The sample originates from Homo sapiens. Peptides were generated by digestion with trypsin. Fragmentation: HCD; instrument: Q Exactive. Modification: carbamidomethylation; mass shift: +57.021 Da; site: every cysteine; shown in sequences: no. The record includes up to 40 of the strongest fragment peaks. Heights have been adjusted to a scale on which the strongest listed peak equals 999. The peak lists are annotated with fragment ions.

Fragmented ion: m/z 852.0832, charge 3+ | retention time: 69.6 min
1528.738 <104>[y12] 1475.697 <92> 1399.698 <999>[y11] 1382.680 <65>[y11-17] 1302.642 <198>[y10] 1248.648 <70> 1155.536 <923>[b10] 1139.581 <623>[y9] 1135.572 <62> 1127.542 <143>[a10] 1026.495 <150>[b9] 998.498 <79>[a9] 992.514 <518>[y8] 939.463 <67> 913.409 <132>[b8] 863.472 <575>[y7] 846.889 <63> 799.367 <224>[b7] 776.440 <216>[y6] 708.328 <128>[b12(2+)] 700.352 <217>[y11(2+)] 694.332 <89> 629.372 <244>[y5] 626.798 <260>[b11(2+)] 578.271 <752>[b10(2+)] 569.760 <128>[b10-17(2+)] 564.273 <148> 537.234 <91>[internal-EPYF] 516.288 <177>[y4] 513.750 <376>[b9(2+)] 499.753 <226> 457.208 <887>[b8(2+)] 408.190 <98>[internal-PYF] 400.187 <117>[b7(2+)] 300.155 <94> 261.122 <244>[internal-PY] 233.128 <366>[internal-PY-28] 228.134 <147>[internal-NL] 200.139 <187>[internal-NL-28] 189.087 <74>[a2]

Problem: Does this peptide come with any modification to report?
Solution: None to report.

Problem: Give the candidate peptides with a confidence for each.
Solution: DTSTRTHNLEPYFESFINNLR (99%)

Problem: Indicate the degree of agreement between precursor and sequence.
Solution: Theory gives m/z 852.0822; the error is then +1.2 ppm.